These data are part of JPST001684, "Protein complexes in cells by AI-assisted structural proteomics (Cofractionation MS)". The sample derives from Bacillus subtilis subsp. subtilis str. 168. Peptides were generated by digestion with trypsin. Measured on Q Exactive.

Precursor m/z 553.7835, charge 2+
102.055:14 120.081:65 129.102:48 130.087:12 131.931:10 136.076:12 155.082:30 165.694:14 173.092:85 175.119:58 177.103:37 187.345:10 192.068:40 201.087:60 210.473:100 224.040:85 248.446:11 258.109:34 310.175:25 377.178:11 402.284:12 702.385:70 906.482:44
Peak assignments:
mz,ion
102.055,imm E
120.081,imm F
173.092,a2+
175.119,y1+
201.087,b2+
258.109,b3+
402.284,y3+
702.385,y6+
906.482,y8+
Candidate peptides:
  AEGFGNEVKR | near certain, 99%
Modified residues: none; Formula: C47H75N15O16; Mass error: +0.7 ppm; Protein's organism: Bacillus subtilis; Measured neutral mass: 1105.552 Da